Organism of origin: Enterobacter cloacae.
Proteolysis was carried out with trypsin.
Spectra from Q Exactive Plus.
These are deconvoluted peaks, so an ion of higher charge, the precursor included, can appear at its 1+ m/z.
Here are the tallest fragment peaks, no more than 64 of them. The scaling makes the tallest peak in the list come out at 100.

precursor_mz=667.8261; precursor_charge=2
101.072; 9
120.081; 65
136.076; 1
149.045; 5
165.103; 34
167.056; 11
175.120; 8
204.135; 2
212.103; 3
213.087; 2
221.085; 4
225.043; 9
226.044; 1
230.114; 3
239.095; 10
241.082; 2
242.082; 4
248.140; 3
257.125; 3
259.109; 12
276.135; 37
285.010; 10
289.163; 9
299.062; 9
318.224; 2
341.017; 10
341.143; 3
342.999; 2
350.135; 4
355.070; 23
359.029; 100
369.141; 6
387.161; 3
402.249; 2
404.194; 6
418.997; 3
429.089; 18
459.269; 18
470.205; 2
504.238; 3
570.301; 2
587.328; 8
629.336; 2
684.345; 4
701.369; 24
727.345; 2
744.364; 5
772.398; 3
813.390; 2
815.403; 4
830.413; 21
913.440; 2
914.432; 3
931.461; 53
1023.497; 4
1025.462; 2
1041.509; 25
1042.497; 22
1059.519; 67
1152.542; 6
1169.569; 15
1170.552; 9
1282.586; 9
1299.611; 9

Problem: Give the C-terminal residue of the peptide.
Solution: That is arginine (R).

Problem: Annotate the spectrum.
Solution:
Q immonium	101.072
F immonium	120.081
y1+	175.120
QT-H2O internal	212.103
QT internal	230.114
a2+	248.140
QQ internal	257.125
b2-NH3+	259.109
b2+	276.135
y2+	289.163
y3+	402.249
b3+	404.194
y4+	459.269
y5-NH3+	570.301
y5+	587.328
y6-NH3+	684.345
y6+	701.369
y7-NH3+	813.390
y7+	830.413
y8-NH3+	914.432
y8+	931.461
y9-H2O+	1041.509
y9-NH3+	1042.497
y9+	1059.519
y10-H2O+	1169.569
y10-NH3+	1170.552

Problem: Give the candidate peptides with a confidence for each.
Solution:
1. FQQTENQGLNR, 99%

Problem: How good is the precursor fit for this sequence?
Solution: The theoretical value, m/z 667.8260, yields a relative error of +0.1 ppm.

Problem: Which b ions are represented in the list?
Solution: b2 and b3.